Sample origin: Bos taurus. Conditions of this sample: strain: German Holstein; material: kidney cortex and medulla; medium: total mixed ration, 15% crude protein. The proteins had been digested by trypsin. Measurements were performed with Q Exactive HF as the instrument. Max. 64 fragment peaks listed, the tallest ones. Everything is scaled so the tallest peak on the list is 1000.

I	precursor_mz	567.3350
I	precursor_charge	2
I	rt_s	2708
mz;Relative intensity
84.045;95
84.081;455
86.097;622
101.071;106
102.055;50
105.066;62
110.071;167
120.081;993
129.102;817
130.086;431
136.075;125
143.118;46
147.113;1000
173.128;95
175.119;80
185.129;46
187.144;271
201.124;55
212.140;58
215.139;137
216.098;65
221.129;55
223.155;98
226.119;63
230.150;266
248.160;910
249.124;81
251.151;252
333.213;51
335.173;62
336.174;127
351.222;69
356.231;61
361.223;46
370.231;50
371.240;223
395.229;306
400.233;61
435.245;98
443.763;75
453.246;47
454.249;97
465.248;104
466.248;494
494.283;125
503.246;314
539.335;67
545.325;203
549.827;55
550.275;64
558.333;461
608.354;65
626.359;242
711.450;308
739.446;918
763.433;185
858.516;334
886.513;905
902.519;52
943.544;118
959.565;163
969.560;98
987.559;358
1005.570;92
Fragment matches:
m/z 147.113: y(1)
m/z 248.160: y(2)
m/z 395.229: y(3)
m/z 763.433: y(7)
m/z 215.139: b(2)
m/z 371.240: b(3)
m/z 539.335: b(5)
m/z 626.359: b(6)
m/z 739.446: b(7)
m/z 370.231: b(7)^2
m/z 886.513: b(8)
m/z 443.763: b(8)^2
m/z 987.559: b(9)
m/z 494.283: b(9)^2
m/z 129.102: y(1)-H2O
m/z 130.086: y(1)-NH3
m/z 230.150: y(2)-H2O
m/z 902.519: y(8)-NH3
m/z 608.354: b(6)-H2O
m/z 361.223: b(7)-H2O^2
m/z 435.245: b(8)-NH3^2
m/z 969.560: b(9)-H2O
m/z 187.144: a(2)
m/z 711.450: a(7)
m/z 858.516: a(8)
m/z 959.565: a(9)
m/z 558.333: p-H2O^2
m/z 173.128: internal SI-CO
m/z 201.124: internal SI
m/z 221.129: internal FT-CO
m/z 249.124: internal FT
m/z 84.081: immonium K-NH3
m/z 86.097: immonium L/I
m/z 120.081: immonium F
Candidate: TIRPASIFTK - confident, 99%
Modified residues: none
Molecular formula: C52H88N14O14
Calculated mass: 1132.6604 Da
Precursor mass error: -4.4 ppm
Intensity explained: 77%
Taxon: Bos taurus
Precursor neutral mass: 1132.655 Da
Specificity: one end was not made by the enzyme
Order not shown by the fragments: T1-I2, P4-A5